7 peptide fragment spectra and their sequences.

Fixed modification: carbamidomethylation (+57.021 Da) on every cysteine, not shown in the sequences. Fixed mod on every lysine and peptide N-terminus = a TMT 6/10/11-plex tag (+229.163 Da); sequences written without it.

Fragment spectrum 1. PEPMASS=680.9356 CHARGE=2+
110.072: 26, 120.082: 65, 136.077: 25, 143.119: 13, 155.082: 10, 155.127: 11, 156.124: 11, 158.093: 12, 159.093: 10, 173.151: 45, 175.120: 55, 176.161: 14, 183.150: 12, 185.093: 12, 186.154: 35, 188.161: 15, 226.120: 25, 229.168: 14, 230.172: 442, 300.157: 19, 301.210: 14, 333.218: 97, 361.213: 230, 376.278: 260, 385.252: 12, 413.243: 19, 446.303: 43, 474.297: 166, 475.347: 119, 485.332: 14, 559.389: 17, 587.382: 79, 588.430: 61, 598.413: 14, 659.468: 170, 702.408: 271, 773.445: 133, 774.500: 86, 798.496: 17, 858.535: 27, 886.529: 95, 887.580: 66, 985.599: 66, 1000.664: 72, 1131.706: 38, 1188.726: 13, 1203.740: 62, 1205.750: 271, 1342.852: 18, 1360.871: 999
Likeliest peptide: MLLDALVK
Confidence: 99%
Elemental formula: C57[13C]8H115N11[15N]2O15S
Bond coverage: 7 of 7
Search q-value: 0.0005
Observed mass: 1359.857 Da
Explained peaks:
y1+ +K 376.278
y2+ +V 475.347
y3+ +L 588.430
y4+ +A 659.468
y5+ +D 774.500
y6+ +L 887.580
y7+ +L 1000.664
b1+ +M 361.213
b2+ +L 474.297
b3+ +L 587.382
b4+ +D 702.408
b5+ +A 773.445
b6+ +L 886.529
b7+ +V 985.599
a1+ 333.218
a2+ 446.303
a3+ 559.389
a6+ 858.535
precursor+ 1360.871
internal-LDA 300.157
internal-LLDA 413.243
tag ion 230.172

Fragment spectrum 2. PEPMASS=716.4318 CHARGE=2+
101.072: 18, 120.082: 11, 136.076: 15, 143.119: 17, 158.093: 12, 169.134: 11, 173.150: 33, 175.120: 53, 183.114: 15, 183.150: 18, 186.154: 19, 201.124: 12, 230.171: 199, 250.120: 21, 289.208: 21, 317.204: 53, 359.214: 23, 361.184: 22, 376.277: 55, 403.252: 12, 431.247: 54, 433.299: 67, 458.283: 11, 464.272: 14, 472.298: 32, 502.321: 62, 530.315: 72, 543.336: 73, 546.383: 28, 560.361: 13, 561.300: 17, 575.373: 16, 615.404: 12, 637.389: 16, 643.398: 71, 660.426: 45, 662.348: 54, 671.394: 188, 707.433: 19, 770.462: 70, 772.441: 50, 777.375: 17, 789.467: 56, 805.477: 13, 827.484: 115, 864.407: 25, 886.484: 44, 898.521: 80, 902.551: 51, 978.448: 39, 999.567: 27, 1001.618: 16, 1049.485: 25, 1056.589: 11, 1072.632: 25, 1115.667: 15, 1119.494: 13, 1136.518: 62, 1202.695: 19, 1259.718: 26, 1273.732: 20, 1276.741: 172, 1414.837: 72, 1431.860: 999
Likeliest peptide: SNVIENLGK
Confidence: 99%
Elemental formula: C57[13C]8H112N14[15N]2O19
Bond coverage: 8 of 8
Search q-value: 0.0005
Observed mass: 1430.849 Da
Explained peaks:
y1+ +K 376.277
y2+ +G 433.299
y3+ +L 546.383
y4+ +N 660.426
y5+ +E 789.467
y6+ +I 902.551
y7+ +V 1001.618
y8+ +N 1115.667
b1+ +S 317.204
b2+ +N 431.247
b3+ +V 530.315
b4+ +I 643.398
b5+ +E 772.441
b6+ +N 886.484
b7+ +L 999.567
b8+ +G 1056.589
a1+ 289.208
a2+ 403.252
a3+ 502.321
a4+ 615.404
precursor-H2O++ 707.433
precursor+ 1431.860
tag ion 230.171

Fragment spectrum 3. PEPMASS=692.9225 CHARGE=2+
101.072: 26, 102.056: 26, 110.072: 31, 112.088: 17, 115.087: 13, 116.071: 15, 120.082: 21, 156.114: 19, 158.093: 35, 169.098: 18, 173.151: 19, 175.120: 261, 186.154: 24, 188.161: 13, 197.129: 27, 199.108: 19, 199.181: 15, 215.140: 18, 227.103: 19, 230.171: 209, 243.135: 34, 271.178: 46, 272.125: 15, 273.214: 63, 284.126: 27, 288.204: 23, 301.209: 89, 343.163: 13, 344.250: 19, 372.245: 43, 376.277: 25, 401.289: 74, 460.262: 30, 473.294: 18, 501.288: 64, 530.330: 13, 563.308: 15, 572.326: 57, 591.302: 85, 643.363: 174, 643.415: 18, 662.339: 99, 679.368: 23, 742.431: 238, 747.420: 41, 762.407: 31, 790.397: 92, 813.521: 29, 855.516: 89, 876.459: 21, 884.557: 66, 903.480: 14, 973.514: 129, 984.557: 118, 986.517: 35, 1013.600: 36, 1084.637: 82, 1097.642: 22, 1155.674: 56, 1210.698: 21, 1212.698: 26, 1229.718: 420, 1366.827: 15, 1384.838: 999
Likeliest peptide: AAEAAVIEILR
Confidence: 99%
Elemental formula: C59[13C]4H110N15[15N]O18
Bond coverage: 10 of 10
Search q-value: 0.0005
Observed mass: 1383.830 Da
Explained peaks:
y1+ +R 175.120
y2+ +L 288.204
y3+ +I 401.289
y4+ +E 530.330
y5+ +I 643.415
y7+ +AV 813.521
y8+ +A 884.557
y9+ +E 1013.600
y10+ +A 1084.637
b1+ +A 301.209
b2+ +A 372.245
b3+ +E 501.288
b4+ +A 572.326
b5+ +A 643.363
b6+ +V 742.431
b7+ +I 855.516
b8+ +E 984.557
b9+ +I 1097.642
y1-NH3+ 158.093
y2-NH3+ 271.178
a1+ 273.214
a2+ 344.250
a3+ 473.294
precursor+ 1384.838
internal-AEA 272.125
internal-AEAA 343.163
imm. E 102.056
imm. R-NH3 112.088
tag ion 230.171

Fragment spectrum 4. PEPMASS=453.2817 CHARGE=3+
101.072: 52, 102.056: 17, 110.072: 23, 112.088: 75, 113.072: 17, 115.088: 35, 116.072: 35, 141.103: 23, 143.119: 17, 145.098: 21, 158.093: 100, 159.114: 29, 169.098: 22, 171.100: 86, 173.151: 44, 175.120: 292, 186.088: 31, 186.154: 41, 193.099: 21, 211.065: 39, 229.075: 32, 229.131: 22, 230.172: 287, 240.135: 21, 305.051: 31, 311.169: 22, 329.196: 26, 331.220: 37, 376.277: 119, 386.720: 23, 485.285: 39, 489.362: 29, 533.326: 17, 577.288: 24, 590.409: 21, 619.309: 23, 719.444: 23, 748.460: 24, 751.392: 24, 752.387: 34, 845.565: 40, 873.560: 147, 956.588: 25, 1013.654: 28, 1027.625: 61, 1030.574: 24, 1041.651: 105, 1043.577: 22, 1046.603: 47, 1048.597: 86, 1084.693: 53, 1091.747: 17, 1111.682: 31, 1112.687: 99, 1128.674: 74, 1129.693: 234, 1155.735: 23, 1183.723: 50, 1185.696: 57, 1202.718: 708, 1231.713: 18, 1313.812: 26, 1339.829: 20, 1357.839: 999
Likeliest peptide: TAGGKPAAAR
Confidence: 99%
Elemental formula: C53[13C]8H106N16[15N]2O16
Bond coverage: 6 of 9
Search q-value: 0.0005
Observed mass: 1356.823 Da
Explained peaks:
y1+ +R 175.120
y5+ 485.285
y8+ +GGK 956.588
y9+ +A 1027.625
b1+ +T 331.220
b5+ 873.560
b7+ +PA 1041.651
b8+ +A 1112.687
b9+ +A 1183.723
y1-NH3+ 158.093
y2-NH3+ 229.131
a5+ 845.565
a7+ 1013.654
a8+ 1084.693
a9+ 1155.735
precursor+ 1357.839
imm. R-NH3 112.088
tag ion 230.172

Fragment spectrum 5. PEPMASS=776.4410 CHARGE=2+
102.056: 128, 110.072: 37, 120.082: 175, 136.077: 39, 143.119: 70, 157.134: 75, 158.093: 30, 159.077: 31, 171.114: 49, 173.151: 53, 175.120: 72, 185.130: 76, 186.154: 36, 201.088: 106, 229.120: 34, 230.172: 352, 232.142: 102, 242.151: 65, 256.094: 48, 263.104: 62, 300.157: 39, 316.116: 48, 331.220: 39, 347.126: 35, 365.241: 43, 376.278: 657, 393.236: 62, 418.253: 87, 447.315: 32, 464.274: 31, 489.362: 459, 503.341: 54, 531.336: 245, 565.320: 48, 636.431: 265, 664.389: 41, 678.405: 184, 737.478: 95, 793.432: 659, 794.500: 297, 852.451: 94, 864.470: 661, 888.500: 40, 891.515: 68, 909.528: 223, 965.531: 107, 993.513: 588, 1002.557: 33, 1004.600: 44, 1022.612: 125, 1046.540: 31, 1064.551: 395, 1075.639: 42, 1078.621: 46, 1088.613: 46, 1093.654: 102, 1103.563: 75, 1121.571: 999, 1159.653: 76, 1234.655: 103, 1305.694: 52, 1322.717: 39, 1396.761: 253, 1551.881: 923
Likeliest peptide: YATVMGLLLEGR
Confidence: 90%
Elemental formula: C67[13C]4H119N16[15N]O19S
Bond coverage: 9 of 11
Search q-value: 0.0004
Observed mass: 1550.867 Da
Explained peaks:
y1+ +R 175.120
y2+ +G 232.142
y8+ 888.500
y10+ +TV 1088.613
y11+ +A 1159.653
b1+ +Y 393.236
b2+ +A 464.274
b3+ +T 565.320
b4+ +V 664.389
b6+ +MG 852.451
b7+ +L 965.531
b8+ +L 1078.621
y1-NH3+ 158.093
a1+ 365.241
precursor+ 1551.881
imm. E 102.056
imm. Y 136.077
tag ion 230.172

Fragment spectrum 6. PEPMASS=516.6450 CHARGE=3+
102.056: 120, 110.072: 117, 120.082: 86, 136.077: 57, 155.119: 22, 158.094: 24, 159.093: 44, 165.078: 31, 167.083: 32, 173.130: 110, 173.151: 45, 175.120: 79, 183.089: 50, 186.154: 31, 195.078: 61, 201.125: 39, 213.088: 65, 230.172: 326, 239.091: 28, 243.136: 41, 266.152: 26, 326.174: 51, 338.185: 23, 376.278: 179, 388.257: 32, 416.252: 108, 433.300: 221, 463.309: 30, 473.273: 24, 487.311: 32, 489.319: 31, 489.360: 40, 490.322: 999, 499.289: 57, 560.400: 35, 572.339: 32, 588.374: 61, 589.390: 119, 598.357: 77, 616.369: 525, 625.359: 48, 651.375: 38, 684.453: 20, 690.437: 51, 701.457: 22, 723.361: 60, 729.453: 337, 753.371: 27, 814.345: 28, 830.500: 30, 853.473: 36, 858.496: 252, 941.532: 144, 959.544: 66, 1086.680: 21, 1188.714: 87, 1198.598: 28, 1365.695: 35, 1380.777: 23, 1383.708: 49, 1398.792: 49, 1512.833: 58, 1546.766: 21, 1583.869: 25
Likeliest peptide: WTVLETVGGK
Confidence: 99%
Elemental formula: C66[13C]8H120N14[15N]2O19
Bond coverage: 8 of 9
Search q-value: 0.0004
Observed mass: 1546.913 Da
Explained peaks:
y1+ +K 376.278
y2+ +G 433.300
y3+ +G 490.322
y4+ +V 589.390
y5+ +T 690.437
b1+ +W 416.252
b3+ +TV 616.369
b4+ +L 729.453
b5+ +E 858.496
b6+ +T 959.544
b2-H2O+ 499.289
b3-H2O+ 598.357
b6-H2O+ 941.532
a1+ 388.257
a3+ 588.374
a4+ 701.457
a5+ 830.500
internal-TV-CO 173.130
internal-TV 201.125
internal-LE 243.136
imm. E 102.056
imm. W 159.093
tag ion 230.172

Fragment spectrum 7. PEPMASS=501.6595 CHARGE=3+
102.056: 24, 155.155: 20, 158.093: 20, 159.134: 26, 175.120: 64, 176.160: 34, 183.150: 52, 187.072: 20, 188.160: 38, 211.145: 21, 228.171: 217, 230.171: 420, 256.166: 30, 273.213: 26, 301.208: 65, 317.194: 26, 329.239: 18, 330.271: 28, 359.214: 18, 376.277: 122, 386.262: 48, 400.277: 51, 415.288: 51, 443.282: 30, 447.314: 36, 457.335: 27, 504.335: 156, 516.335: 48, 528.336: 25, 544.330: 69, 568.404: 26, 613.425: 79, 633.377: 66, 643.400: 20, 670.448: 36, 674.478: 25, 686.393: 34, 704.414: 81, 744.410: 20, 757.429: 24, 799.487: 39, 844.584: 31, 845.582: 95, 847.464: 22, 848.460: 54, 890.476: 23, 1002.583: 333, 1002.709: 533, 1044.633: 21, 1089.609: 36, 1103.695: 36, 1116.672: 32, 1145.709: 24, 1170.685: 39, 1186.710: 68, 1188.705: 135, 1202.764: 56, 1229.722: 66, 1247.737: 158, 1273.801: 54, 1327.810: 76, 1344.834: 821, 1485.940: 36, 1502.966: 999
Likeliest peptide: AVQQNKK
Confidence: 90%
Elemental formula: C58[13C]12H122N15[15N]3O17
Bond coverage: 4 of 6
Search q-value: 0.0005
Observed mass: 1501.957 Da
Explained peaks:
y1+ +K 376.277
y5+ 1103.695
y6+ +V 1202.764
b1+ +A 301.208
b2+ +V 400.277
b3+ +Q 528.336
a1+ 273.213
precursor+ 1502.966
tag ion 230.171

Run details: This sample is of Cupriavidus necator H16 origin. The study examines how Cupriavidus necator H16 responds to nitrogen limitation, which induces PHA bioplastic production. Cells were grown 48 h in minimal gluconate medium with full or limited ammonium. They were compared by expression proteomics and by TMT-labelled thermal proteome profiling of intact cells across a heat gradient. Proteins were subjected to digestion with trypsin. MS instrument: Q Exactive. Peaks come from MaxQuant's processed lists, in which most multiply charged fragments are given as 1+.